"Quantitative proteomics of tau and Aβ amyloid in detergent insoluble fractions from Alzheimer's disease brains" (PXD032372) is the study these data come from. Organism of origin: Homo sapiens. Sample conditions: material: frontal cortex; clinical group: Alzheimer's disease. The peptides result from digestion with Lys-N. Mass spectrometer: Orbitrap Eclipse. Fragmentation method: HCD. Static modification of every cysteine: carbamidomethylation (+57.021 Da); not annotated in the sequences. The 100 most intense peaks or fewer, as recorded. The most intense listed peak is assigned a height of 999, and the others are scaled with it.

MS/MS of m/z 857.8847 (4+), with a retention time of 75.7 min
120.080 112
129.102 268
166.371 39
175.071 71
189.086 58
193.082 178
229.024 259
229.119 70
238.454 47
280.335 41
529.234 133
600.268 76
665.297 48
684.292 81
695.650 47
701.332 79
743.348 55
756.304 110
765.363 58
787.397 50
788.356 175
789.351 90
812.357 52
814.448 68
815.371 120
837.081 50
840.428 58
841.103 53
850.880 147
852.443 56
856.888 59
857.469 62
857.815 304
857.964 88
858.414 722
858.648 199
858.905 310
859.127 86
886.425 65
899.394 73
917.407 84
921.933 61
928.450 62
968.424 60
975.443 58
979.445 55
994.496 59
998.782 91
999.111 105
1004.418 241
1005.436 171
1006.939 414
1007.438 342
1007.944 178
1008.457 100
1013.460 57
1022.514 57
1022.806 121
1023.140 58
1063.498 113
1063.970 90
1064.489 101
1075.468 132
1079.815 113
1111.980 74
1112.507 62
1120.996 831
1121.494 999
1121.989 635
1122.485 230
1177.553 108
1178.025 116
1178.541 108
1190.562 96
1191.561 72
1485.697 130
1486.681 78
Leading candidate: KLAEEEDLFDSAHPEEGDLDLASESTAHAQSS [0.90]
Modified residues: none; Formula: C143H218N38O60; Mass error: -2.3 ppm; Share of listed intensity explained: 55%; Stretches of unproven order: K1-D7, F9-D10, S11-H13, P14-D18, H28-Q30
Explained peaks: 120.080 Imm-F, 175.071 y2-H2O, 189.086 internal ST, 193.082 y2, 229.119 internal DL, 529.234 y5, 600.268 y6, 684.292 y7-NH3, 701.332 y7, 743.348 b13++, 788.356 y8, 815.371 b7, 850.880 y17-NH3++, 899.394 y9-H2O, 917.407 y9, 928.450 b8, 1004.418 y10, 1006.939 b18++, 1007.438 b18++ isotope, 1007.944 b18++ 2nd isotope, 1063.498 b19++, 1075.468 y11, 1111.980 b20-H2O++, 1120.996 b20++, 1121.494 b20++ isotope, 1121.989 b20++ 2nd isotope, 1122.485 b20++ 3rd isotope, 1177.553 b21++, 1190.562 b10, 1191.561 b10 isotope, 1485.697 b13